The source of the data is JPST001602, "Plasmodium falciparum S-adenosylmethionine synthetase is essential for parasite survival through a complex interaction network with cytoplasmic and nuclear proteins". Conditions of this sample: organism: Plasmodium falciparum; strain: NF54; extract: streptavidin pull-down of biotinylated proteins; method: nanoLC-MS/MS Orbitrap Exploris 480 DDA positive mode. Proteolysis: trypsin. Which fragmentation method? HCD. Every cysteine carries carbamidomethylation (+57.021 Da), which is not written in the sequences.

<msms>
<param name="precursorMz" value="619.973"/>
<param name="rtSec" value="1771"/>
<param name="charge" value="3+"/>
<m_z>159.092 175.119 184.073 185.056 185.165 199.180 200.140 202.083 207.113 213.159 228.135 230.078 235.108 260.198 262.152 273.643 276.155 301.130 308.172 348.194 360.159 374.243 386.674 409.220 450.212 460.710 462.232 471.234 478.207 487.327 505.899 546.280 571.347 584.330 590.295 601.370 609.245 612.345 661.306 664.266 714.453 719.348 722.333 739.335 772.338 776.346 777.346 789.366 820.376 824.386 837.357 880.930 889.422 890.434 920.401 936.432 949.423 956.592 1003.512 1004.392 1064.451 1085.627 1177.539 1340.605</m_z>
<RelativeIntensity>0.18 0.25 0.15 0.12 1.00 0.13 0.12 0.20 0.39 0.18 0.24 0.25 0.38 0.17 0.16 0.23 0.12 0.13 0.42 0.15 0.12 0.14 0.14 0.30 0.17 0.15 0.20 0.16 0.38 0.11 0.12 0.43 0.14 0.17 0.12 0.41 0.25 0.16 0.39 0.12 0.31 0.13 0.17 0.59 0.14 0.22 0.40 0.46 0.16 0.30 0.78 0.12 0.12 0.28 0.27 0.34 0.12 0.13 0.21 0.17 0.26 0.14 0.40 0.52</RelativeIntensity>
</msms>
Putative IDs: {"NDEYNHEEIINLNLK": "90%"}
Theoretical neutral mass: 1856.8905 Da
Share of listed intensity explained: 11%
Bond coverage: 7 of 14
Peak labels: a2 202.083 | b2 230.078 | y2 260.198 | y3 374.243 | y4 487.327 | y5 601.370 | y6 714.453 | y9 1085.627